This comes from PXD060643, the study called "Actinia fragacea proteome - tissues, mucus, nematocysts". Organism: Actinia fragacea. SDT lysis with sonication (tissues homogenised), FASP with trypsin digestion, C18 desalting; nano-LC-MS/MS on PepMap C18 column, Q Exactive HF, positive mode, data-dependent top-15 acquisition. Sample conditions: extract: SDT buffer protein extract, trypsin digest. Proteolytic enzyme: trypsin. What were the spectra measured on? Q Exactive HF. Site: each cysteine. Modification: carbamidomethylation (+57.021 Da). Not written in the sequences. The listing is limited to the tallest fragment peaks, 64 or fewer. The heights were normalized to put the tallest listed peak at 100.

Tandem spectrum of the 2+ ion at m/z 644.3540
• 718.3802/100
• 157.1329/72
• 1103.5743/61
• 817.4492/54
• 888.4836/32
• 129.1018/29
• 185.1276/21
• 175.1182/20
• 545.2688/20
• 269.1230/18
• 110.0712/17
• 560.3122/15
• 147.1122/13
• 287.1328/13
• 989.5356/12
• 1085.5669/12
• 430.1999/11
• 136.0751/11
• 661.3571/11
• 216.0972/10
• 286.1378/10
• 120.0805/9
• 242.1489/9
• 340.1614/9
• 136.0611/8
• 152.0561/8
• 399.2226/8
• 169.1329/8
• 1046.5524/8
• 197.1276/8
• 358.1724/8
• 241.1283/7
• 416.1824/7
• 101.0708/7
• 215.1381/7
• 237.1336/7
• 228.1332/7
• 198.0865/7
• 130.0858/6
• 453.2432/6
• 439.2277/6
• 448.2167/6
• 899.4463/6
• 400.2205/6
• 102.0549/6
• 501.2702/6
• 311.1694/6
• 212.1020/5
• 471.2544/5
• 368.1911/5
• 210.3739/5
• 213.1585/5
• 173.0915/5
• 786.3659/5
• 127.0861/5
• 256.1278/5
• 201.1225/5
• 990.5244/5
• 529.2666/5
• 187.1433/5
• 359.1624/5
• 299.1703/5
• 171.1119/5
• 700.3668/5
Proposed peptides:
- AIGGTAVGTGLNTR (prob. 0.99)
Modified residues: none
Mass error: -0.6 ppm
Explained intensity: 60%
Backbone bonds with an ion: 9 of 13
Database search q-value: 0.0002
Protein match: fumarate hydratase (LOC116294387, A0A6P8HN98)
Position in protein: 261-274
Peptide ends: one end was not made by the enzyme
Order not fixed by the main ion series: A1-I2, G10-T13
Marked peaks:
• 718.3802/100 y7
• 157.1329/72 a2
• 1103.5743/61 y12
• 817.4492/54 y8
• 888.4836/32 y9
• 129.1018/29 ?
• 185.1276/21 b2
• 175.1182/20 y1
• 545.2688/20 ?
• 269.1230/18 ?
• 110.0712/17 ?
• 560.3122/15 y5
• 147.1122/13 ?
• 287.1328/13 int. GGTA
• 989.5356/12 y10
• 1085.5669/12 y12-H2O
• 430.1999/11 ?
• 136.0751/11 ?
• 661.3571/11 y6
• 216.0972/10 int. NT
• 286.1378/10 ?
• 120.0805/9 ?
• 242.1489/9 b3
• 340.1614/9 ?
• 136.0611/8 ?
• 152.0561/8 ?
• 399.2226/8 ?
• 169.1329/8 ?
• 1046.5524/8 y11
• 197.1276/8 ?
• 358.1724/8 ?
• 241.1283/7 ?
• 416.1824/7 ?
• 101.0708/7 ?
• 215.1381/7 ?
• 237.1336/7 ?
• 228.1332/7 int. LN
• 198.0865/7 int. NT-H2O
• 130.0858/6 ?
• 453.2432/6 b6-H2O
• 439.2277/6 ?
• 448.2167/6 ?
• 899.4463/6 ?
• 400.2205/6 b5
• 102.0549/6 ?
• 501.2702/6 ?
• 311.1694/6 ?
• 212.1020/5 ?
• 471.2544/5 b6
• 368.1911/5 ?
• 210.3739/5 ?
• 213.1585/5 ?
• 173.0915/5 int. TA
• 786.3659/5 ?
• 127.0861/5 ?
• 256.1278/5 ?
• 201.1225/5 ?
• 990.5244/5 ?
• 529.2666/5 ?
• 187.1433/5 ?
• 359.1624/5 ?
• 299.1703/5 b4
• 171.1119/5 int. IG
• 700.3668/5 y7-H2O